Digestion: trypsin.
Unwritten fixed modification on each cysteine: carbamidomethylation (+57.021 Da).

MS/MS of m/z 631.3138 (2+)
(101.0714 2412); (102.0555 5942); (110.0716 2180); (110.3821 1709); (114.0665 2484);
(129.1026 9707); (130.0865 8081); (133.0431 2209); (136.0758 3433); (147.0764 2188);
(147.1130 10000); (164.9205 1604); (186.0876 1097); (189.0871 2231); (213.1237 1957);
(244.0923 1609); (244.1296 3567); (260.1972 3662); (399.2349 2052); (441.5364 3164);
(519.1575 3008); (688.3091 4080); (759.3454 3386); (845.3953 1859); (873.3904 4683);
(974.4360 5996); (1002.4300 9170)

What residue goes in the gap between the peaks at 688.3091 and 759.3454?
Between the peaks lies a gap of 71.0363, matching alanine (A), for which the residue mass is 71.0371.

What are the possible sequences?
RLECEANEIK
P(correct): 99%
Other contenders: none close

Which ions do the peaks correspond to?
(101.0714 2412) ?; (102.0555 5942) immonium E; (110.0716 2180) ?; (110.3821 1709) ?; (114.0665 2484) ?;
(129.1026 9707) y1-H2O; (130.0865 8081) y1-NH3; (133.0431 2209) immonium C(cam); (136.0758 3433) ?; (147.0764 2188) ?;
(147.1130 10000) y1; (164.9205 1604) ?; (186.0876 1097) internal AN; (189.0871 2231) ?; (213.1237 1957) ?;
(244.0923 1609) internal NE; (244.1296 3567) ?; (260.1972 3662) y2; (399.2349 2052) b3; (441.5364 3164) ?;
(519.1575 3008) ?; (688.3091 4080) b5; (759.3454 3386) b6; (845.3953 1859) a7; (873.3904 4683) b7;
(974.4360 5996) a8; (1002.4300 9170) b8

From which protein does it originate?
Uromodulin (Umod, P27590), residues 335 to 344; number of other genes with the same peptide: 1.

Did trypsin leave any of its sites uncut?
The number of missed sites is 1: after R1.

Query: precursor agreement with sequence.
With a calculated m/z of 631.3139, the error comes to -0.1 ppm.